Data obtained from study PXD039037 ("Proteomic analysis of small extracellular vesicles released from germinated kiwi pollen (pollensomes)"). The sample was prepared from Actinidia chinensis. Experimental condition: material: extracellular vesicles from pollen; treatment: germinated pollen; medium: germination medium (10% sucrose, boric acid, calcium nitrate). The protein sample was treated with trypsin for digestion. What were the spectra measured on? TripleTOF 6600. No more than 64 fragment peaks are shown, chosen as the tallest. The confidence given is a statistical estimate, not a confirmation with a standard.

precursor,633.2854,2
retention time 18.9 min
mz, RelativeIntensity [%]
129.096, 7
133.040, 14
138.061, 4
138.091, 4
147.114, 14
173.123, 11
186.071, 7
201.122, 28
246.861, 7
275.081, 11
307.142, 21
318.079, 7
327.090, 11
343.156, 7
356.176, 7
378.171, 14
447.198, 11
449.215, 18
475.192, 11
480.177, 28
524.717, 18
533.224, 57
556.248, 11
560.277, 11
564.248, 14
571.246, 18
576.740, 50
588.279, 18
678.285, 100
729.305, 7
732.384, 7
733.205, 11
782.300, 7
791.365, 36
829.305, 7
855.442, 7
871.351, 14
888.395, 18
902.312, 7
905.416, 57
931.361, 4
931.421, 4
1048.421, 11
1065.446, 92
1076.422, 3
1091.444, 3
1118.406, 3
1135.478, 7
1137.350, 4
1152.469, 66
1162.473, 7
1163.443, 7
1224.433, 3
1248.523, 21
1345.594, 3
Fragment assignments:
ion	m/z
y1	147.114
y2	307.142
y4	449.215
y5	564.248
y6	678.285
y7	791.365
y8	905.416
y9	1065.446
y9^2+	533.224
y10	1152.469
y10^2+	576.740
b2	201.122
b4	475.192
b5	588.279
b8	888.395
y9-NH3	1048.421
y9-NH3^2+	524.717
b5-NH3	571.246
b8-NH3	871.351
a4	447.198
int(C[Carbamidomethyl]N)	275.081
Sequence: LSC[Carbamidomethyl]NLNDAAC[Carbamidomethyl]K
Match confidence: 99%
Mods: carbamidomethylation on C3 and carbamidomethylation on C10 | Elemental formula: C49H84N16O19S2 | Calculated mass: 1264.5540 Da | Mass error: +1.8 ppm | Intensity explained: 72% | Species: Actinidia chinensis